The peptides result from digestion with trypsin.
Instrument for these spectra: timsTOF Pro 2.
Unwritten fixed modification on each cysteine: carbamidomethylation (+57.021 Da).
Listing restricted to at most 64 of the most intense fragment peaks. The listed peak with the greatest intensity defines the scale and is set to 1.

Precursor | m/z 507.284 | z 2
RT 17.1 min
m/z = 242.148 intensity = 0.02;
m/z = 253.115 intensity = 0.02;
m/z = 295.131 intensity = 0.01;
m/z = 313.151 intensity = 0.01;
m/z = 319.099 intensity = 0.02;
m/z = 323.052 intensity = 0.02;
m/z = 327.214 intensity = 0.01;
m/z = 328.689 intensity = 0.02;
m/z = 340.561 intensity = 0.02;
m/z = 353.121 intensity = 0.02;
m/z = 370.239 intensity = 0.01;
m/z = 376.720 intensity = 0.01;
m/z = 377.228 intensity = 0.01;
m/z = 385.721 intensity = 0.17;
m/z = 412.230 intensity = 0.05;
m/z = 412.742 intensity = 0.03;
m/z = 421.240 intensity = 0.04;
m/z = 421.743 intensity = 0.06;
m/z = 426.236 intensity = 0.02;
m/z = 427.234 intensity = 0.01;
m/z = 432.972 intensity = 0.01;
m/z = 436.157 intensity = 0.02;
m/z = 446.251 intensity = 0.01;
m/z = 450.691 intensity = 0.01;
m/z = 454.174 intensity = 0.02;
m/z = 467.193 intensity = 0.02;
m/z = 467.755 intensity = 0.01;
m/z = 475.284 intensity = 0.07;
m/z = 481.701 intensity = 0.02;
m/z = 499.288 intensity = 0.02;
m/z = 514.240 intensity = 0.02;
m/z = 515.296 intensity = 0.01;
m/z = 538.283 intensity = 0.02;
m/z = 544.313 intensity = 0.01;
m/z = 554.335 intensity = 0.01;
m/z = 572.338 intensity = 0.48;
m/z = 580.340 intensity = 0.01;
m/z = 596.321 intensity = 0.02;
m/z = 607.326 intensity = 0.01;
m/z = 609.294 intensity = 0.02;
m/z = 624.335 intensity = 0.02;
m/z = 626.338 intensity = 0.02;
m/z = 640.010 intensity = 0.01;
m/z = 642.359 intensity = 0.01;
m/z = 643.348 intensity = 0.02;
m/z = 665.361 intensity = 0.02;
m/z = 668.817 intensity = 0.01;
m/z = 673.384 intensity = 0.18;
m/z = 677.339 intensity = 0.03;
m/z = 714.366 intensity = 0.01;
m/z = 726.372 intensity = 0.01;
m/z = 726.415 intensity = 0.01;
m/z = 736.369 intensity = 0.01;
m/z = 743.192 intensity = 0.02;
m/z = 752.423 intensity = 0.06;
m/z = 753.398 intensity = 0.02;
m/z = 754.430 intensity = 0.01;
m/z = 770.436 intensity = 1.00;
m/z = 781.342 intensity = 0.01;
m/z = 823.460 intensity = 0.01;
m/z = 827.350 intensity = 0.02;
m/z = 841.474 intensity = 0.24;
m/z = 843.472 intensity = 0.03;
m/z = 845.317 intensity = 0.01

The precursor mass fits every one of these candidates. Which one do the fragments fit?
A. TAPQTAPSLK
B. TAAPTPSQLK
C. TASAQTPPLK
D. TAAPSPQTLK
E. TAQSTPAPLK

B
Matched b and y ions: 2 for A, 7 for B, 2 for C, 5 for D and 2 for E.

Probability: 99%
Fragment ions: y4 475.284 | y5 572.338 | y6 673.384 | y7 770.436 | y7^2 385.721 | y8 841.474 | y8^2 421.240 | y7-H2O 752.423 | y7-H2O^2 376.720 | y8-H2O 823.460 | y8-H2O^2 412.230 | internal QL 242.148 | internal PSQ 313.151 | internal PTPSQL 624.335